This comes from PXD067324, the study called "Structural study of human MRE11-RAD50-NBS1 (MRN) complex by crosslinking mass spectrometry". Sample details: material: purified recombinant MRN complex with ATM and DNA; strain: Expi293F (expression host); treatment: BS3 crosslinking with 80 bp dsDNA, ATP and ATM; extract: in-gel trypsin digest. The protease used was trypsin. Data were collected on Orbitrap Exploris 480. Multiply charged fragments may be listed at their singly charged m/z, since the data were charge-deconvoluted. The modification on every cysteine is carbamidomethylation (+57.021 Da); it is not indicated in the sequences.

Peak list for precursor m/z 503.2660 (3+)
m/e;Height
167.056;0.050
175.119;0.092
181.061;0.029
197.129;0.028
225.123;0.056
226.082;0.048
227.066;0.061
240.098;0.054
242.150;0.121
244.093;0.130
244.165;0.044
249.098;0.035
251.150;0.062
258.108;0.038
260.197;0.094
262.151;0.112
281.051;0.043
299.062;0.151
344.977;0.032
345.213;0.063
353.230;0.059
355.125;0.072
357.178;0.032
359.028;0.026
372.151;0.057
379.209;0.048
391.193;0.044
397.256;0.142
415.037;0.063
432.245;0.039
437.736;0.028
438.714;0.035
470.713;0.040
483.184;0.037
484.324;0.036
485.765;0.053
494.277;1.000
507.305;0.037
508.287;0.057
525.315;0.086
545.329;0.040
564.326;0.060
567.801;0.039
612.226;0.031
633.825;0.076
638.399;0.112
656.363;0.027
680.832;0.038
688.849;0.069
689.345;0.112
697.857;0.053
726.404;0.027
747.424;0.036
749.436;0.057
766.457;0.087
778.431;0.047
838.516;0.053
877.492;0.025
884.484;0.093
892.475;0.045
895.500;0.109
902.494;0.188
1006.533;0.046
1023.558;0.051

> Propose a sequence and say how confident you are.
IQDQQEQIQHLK
Probability: 99%
Other possibilities: -

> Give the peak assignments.
- b2-NH3, 225.123
- b2, 242.150
- y2, 260.197
- b3, 357.178
- internal QDQ, 372.151
- internal IQH, 379.209
- y3, 397.256
- y4-H2O, 507.305
- y4-NH3, 508.287
- y4, 525.315
- y9-NH3++, 567.801
- y10++, 633.825
- y5, 638.399
- y11-H2O++, 688.849
- y11-NH3++, 689.345
- y11++, 697.857
- y6-NH3, 749.436
- y6, 766.457
- y7-H2O, 877.492
- y7, 895.500
- y8-NH3, 1006.533
- y8, 1023.558

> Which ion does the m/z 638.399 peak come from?
The peak at m/z 638.399 belongs to y5, i.e. the last 5 residues (IQHLK), charge 1+.

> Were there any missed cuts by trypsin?
Missed cleavages: none.

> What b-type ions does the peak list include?
b2 and b3.